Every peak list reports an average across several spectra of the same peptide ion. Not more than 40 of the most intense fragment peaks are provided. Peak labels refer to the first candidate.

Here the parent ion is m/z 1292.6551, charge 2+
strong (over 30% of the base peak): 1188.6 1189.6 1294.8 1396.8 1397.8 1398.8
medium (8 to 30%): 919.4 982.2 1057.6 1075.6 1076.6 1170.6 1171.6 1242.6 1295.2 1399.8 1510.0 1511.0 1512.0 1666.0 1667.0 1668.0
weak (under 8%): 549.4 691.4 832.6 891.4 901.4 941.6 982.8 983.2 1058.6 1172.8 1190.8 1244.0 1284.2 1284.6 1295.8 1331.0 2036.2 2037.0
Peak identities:
| m/z | ion |
|---|---|
| 549.4 | y5 |
| 832.6 | y8 +LAV |
| 1242.6 | y12 |
| 1396.8 | y14 +PG |
| 1510.0 | y15 +I |
| 1666.0 | y17 +GV |
| 982.2 | y20++ +PTV |
| 919.4 | b8 |
| 1075.6 | b10 +GV |
| 1188.6 | b11 +I |
| 2036.2 | b20 |
| 901.4 | b8-H2O |
| 1057.6 | b10-H2O |
| 1170.6 | b11-H2O |
| 691.4 | a6 |
| 891.4 | a8 |
| 1058.6 | b10-H2O M+1 |
| 1076.6 | b10 M+1 |
| 1171.6 | b11-H2O M+1 |
| 1189.6 | b11 M+1 |
| 1397.8 | y14 M+1 |
| 1511.0 | y15 M+1 |
| 1667.0 | y17 M+1 |
| 2037.0 | b20 M+1 |
Proposed sequence: FTEEDPTVGVIPGPPTDLAVTEATK
Chance of being right: 0.90
Other contenders: none found
PTMs: none
Matched intensity: 72%
Bonds covered: 7 of 24

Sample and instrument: Derived from Danio rerio. Peptide fragmentation: CID. Low-resolution MS/MS; allow 0.5 m/z on fragment masses.